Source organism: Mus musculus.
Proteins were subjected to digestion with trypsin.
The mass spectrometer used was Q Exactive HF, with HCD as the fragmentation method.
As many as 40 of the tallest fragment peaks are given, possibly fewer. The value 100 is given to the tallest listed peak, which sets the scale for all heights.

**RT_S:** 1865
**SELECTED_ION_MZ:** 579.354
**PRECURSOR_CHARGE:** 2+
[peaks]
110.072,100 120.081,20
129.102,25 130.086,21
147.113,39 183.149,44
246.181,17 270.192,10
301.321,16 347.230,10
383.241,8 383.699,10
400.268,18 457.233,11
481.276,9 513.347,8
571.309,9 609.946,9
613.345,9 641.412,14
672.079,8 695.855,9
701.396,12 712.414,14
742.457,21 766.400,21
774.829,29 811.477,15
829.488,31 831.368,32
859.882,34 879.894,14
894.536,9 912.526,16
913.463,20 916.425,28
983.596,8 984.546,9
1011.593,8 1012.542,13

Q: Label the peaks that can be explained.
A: [(129.102, "y1-H2O"), (130.086, "y1-NH3"), (147.113, "y1"), (246.181, "y2"), (347.230, "y3"), (613.345, "b6"), (712.414, "b7"), (811.477, "b8"), (912.526, "b9"), (983.596, "a10"), (1011.593, "b10")]

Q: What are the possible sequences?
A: SARAQVVVTVK - high

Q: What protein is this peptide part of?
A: Protocadherin 1 (Pcdh1, F7BJK1), residues 207 to 217.

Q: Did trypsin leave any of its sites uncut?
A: 1, on the C-terminal side of R3.

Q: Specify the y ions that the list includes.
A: y1, y2 and y3.